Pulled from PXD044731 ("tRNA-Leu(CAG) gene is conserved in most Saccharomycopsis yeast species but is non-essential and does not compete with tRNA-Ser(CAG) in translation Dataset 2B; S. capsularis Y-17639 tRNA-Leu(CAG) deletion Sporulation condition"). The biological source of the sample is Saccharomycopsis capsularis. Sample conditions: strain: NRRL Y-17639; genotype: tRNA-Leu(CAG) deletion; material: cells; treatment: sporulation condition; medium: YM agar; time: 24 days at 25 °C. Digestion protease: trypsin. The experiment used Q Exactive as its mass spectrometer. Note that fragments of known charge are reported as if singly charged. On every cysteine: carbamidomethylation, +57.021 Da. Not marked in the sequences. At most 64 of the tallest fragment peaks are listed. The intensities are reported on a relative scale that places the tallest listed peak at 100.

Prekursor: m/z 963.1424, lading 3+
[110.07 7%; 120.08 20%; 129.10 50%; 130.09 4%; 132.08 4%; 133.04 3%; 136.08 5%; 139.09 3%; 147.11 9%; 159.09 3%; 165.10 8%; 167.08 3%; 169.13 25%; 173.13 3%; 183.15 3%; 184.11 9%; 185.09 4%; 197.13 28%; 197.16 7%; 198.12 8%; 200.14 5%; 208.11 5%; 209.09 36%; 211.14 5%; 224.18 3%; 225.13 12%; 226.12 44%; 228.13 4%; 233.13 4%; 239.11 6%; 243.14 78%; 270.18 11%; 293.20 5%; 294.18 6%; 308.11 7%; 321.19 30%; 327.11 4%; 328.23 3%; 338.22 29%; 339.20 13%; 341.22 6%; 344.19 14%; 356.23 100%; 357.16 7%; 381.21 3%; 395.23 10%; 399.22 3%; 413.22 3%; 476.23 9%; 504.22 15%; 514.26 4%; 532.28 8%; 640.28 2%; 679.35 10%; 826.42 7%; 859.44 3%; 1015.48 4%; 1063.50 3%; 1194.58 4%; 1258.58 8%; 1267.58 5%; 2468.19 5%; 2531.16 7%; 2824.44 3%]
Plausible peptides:
1) NKIPVFCPSLTDGSIGDM[Oxidation]LFFHTFK [0.90]
Modified residues: oxidation on M18
Formula: C133H199N31O37S2
Theoretical neutral mass: 2886.4085 Da
Precursor mass error: -1.1 ppm
Observed mass: 2886.405 Da
Ion assignments: 110.07 imm H, 120.08 imm F, 129.10 y1-18, 130.09 y1-17, 133.04 imm C(cam), 147.11 y1, 167.08 internal PS-18, 169.13 internal PV-28, 183.15 internal IP-28, 185.09 internal PS, 197.13 internal PV, 211.14 internal IP, 225.13 b2-18, 226.12 b2-17, 239.11 internal HT, 243.14 b2, 294.18 y2, 308.11 internal FC, 328.23 a3, 338.22 b3-18, 339.20 b3-17, 344.19 internal PVF, 356.23 b3, 395.23 y3, 399.22 internal PSLT, 504.22 internal PVFC, 532.28 y4, 679.35 y5, 826.42 y6, 859.44 b7, 1258.58 y10, 2468.19 y22-64